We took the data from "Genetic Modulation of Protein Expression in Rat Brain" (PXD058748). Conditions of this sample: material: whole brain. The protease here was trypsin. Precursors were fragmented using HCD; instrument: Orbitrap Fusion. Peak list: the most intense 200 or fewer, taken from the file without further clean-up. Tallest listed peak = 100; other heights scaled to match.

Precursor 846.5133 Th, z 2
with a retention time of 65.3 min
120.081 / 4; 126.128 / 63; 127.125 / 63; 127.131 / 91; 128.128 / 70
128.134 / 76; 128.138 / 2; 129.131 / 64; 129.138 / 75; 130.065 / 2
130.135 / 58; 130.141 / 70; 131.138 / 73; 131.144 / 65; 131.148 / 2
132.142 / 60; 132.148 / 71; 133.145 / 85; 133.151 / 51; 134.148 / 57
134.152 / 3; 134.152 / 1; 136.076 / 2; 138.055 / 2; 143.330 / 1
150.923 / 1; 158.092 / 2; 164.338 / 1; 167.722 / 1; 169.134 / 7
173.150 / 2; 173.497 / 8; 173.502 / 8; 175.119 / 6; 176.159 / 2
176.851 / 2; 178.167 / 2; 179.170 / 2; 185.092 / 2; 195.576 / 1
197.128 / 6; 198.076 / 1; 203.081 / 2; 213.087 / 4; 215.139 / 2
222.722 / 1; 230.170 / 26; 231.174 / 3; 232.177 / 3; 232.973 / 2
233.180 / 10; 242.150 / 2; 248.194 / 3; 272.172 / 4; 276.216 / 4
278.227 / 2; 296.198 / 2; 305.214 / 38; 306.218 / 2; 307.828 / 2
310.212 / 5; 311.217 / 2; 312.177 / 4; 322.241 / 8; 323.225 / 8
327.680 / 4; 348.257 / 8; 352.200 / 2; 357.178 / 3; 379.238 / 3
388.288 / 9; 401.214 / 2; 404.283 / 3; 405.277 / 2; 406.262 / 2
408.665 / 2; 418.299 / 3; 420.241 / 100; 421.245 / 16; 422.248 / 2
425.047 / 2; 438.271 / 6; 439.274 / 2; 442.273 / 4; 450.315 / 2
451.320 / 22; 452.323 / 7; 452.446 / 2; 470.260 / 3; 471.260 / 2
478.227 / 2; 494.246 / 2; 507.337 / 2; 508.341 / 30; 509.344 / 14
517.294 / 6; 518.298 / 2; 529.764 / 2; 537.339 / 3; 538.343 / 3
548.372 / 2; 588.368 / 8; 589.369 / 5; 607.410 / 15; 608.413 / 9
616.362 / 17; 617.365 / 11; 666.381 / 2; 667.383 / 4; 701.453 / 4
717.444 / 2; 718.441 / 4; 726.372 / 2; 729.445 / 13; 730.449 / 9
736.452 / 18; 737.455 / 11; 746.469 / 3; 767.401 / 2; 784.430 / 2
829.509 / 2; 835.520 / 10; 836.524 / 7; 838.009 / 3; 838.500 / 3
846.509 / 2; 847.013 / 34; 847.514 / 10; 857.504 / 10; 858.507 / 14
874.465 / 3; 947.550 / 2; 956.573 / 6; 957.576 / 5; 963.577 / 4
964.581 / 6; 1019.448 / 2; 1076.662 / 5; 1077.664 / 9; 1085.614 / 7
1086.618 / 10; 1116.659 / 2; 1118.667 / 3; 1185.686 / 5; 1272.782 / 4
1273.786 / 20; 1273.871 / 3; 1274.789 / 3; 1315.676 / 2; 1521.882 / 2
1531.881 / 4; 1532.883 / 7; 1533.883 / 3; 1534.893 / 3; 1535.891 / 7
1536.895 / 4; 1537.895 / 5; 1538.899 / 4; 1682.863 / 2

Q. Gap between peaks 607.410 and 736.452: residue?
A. Here the gap is 129.042, a match for glutamate (E) with its residue mass of 129.043.

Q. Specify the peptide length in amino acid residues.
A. 10 residues.

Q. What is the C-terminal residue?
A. It is lysine (K).

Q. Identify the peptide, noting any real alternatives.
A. (tmtpro)-DPVLQVEVGK(tmtpro)
ID confidence: 0.99
Alternative assignments: n/a

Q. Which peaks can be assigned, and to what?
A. 451.320 [y1] | 508.341 [y2] | 607.410 [y3] | 736.452 [y4] | 835.520 [y5] | 963.577 [y6] | 1076.662 [y7] | 588.368 [y8++] | 1272.782 [y9] | 420.241 [b1] | 517.294 [b2] | 616.362 [b3] | 729.445 [b4] | 857.504 [b5] | 956.573 [b6] | 1085.614 [b7] | 718.441 [y4-H2O] | 701.453 [a4] | 829.509 [a5] | 846.509 [parent++] | 169.134 [internal-PV-CO] | 197.128 [internal-PV] | 242.150 [internal-LQ] | 310.212 [internal-PVL] | 357.178 [internal-QVE] | 438.271 [internal-PVLQ] | 470.260 [internal-LQVE] | 537.339 [internal-PVLQV] | 666.381 [internal-PVLQVE] | 305.214 [intact tag] | 126.128 [reporter] | 127.125 [reporter] | 127.131 [reporter] | 128.128 [reporter] | 128.134 [reporter] | 128.138 [reporter] | 129.131 [reporter] | 129.138 [reporter] | 130.135 [reporter] | 130.141 [reporter] | 131.138 [reporter] | 131.144 [reporter] | 131.148 [reporter] | 132.142 [reporter] | 132.148 [reporter] | 133.145 [reporter] | 133.151 [reporter] | 134.148 [reporter] | 134.152 [reporter] | 134.152 [reporter] | 306.218 [intact tag isotope] | 311.217 [internal-PVL isotope] | 421.245 [b1 isotope] | 422.248 [b1 2nd isotope] | 439.274 [internal-PVLQ isotope] | 452.323 [y1 isotope] | 471.260 [internal-LQVE isotope] | 509.344 [y2 isotope] | 518.298 [b2 isotope] | 608.413 [y3 isotope] | 617.365 [b3 isotope] | 730.449 [b4 isotope] | 737.455 [y4 isotope] | 836.524 [y5 isotope] | 957.576 [b6 isotope]

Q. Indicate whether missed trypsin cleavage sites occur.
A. It has none.

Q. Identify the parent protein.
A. Bardet-Biedl syndrome 9 (Bbs9, A0A1B0GWY0), residues 114 to 123.